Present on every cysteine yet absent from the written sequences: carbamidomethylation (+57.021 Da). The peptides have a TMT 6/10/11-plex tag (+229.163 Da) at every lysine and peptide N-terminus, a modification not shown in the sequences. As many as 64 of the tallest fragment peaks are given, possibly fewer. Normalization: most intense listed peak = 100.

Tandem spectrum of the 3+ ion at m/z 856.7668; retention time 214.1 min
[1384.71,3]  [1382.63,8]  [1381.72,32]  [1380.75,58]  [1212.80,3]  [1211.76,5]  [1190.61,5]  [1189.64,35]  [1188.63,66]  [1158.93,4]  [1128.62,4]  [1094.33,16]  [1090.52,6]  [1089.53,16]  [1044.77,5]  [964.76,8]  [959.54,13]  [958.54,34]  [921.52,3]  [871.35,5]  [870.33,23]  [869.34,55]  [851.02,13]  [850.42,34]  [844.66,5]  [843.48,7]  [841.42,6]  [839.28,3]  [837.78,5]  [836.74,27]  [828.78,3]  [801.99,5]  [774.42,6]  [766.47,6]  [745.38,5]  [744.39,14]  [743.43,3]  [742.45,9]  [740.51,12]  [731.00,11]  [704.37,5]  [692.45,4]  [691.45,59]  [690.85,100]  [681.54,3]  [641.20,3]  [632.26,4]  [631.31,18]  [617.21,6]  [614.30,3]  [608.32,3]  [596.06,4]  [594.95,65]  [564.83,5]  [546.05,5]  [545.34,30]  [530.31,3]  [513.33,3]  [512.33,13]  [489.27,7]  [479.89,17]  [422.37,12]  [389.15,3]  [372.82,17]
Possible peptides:
1) SGDAAIVDMVPGKPMCVESF (99%)
PTMs: only the fixed ones
Elemental formula: C106[13C]8H184N24[15N]2O34S3
Monoisotopic mass: 2567.2839 Da
Explained intensity: 74%
Observed mass: 2567.279 Da
Termini: one end was not made by the enzyme
Fragment matches: 641.20 y5, 869.34 y7, 1380.75 y10, 690.85 y10 2+, 740.51 y11 2+, 489.27 b3, 631.31 b5, 744.39 b6, 372.82 b6 2+, 843.48 b7, 422.37 b7 2+, 958.54 b8, 479.89 b8 2+, 1089.53 b9, 545.34 b9 2+, 1188.63 b10, 594.95 b10 2+, 850.42 b13 2+, 964.76 b15 2+, 1044.77 b16 2+, 1094.33 b17 2+, 841.42 b13-H2O 2+, 632.26 b5 13C, 745.38 b6 13C, 844.66 b7 13C, 870.33 y7 13C, 959.54 b8 13C, 1090.52 b9 13C, 1189.64 b10 13C, 1381.72 y10 13C

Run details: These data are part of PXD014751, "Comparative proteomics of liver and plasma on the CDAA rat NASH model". Origin (species): Rattus norvegicus. The sample: strain: Han Wistar (RjHan:WI); time: 12 weeks on diet; diet: CDAA and CSAA animals mixed in one TMT plex. The peptides result from digestion with trypsin. MS/MS on Orbitrap Fusion Lumos, fragmentation by CID. Expect fragment mass errors of up to 0.5 m/z.